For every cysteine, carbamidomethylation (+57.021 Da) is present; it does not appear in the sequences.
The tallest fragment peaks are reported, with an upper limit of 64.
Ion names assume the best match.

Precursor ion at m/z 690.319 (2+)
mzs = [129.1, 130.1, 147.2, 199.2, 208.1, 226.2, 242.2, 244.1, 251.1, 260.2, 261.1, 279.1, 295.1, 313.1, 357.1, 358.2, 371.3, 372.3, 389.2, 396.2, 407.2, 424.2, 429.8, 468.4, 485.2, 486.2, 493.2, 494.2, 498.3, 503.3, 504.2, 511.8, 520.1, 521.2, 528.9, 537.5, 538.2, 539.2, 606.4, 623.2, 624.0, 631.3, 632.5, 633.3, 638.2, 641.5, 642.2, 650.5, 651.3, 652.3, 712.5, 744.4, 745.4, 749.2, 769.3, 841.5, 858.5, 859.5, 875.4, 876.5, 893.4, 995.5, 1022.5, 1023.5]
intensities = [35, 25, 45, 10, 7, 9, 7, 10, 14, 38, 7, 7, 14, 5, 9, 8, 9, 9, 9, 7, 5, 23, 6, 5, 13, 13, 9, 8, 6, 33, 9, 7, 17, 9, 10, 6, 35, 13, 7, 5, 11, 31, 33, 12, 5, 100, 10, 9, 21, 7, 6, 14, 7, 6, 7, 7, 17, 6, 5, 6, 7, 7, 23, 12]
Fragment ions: y1 +K 147.2 | y2 +L 260.2 | y3 +E 389.2 | y4 +N 503.3 | y5 +K 631.3 | y6 +I 744.4 | y7 +N 858.5 | y7++ 429.8 | b2 +[-17.0265]-QN 226.2 | b6 749.2 | y1-H2O 129.1 | y2-H2O 242.2 | y3-H2O 371.3 | y3-NH3 372.3 | y4-NH3 486.2 | y7-NH3 841.5 | y9-H3PO4++ 528.9 | b2-H2O 208.1 | b3-H3PO4 295.1 | b4-H3PO4 424.2 | b5-H3PO4 538.2 | b6-H3PO4 651.3 | b8-H3PO4 893.4 | b9-H3PO4 1022.5 | b9-H3PO4++ 511.8 | y4-H2O or y8-H2O++ 485.2 | prec-H3PO4++ 641.5 | b5-H3PO4 M+1 539.2 | b6-H3PO4 M+1 652.3 | y6 M+1 745.4 | y7 M+1 859.5 | b9-H3PO4 M+1 1023.5
Matches:
  [-17.0265]-QNS[+79.9663]ENIKNELK [confident, 99%]
Mods: cyclisation to pyroglutamate on the N-terminus and phosphorylation on S3
Bonds covered: 8 of 10
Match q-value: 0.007
Organism: Saccharomyces cerevisiae
Observed mass: 1378.623 Da
Order not fixed by the main ion series: Q1-N2, S3-E4

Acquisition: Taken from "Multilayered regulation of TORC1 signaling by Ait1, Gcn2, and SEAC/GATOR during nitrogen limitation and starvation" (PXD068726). This sample is of Saccharomyces cerevisiae origin. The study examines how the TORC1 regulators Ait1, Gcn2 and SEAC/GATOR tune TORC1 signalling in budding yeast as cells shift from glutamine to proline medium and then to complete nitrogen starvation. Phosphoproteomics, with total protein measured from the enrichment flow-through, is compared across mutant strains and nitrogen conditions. The proteins had been digested by trypsin. Analysis was carried out on Orbitrap Fusion Lumos. Expect fragment mass errors of up to 0.5 m/z.